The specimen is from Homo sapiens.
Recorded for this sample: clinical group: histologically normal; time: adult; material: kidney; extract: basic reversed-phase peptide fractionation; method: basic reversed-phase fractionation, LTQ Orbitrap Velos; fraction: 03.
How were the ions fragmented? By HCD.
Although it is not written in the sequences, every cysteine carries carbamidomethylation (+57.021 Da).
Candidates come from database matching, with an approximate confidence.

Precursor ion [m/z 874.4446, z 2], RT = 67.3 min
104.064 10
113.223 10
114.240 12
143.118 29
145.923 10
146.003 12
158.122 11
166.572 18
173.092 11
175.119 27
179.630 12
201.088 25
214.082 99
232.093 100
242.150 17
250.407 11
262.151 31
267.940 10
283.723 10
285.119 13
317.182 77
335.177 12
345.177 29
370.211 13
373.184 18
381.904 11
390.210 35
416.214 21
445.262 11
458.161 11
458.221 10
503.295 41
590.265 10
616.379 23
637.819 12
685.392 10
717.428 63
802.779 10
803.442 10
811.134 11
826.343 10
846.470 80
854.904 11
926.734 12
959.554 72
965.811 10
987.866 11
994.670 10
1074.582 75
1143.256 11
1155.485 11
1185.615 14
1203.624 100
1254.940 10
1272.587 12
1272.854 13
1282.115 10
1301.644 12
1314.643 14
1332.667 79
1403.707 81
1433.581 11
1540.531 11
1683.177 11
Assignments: 173.092 is internal AE-CO, 175.119 is y1, 201.088 is internal AE, 214.082 is b3-H2O, 232.093 is b3, 242.150 is internal LQ, 262.151 is y2, 317.182 is a4, 345.177 is b4, 373.184 is y3-NH3, 390.210 is y3, 416.214 is b5, 503.295 is y4, 616.379 is y5, 717.428 is y6, 846.470 is y7, 959.554 is y8, 1074.582 is y9, 1185.615 is y10-H2O, 1203.624 is y10, 1332.667 is y11, 1403.707 is y12
ID: SSGLAEEDLETLLQSR
Probability correct: 0.99
Alternatives: none in contention
Modified residues: none
Chemical formula: C72H122N20O30
Theoretical neutral mass: 1746.8636 Da
Intensity explained: 70%
Protein: Citramalyl-CoA lyase, mitochondrial (CLYBL, Q8N0X4)
Protein positions: 112-127
Observed mass: 1746.875 Da
Order not shown by the fragments: S1-G3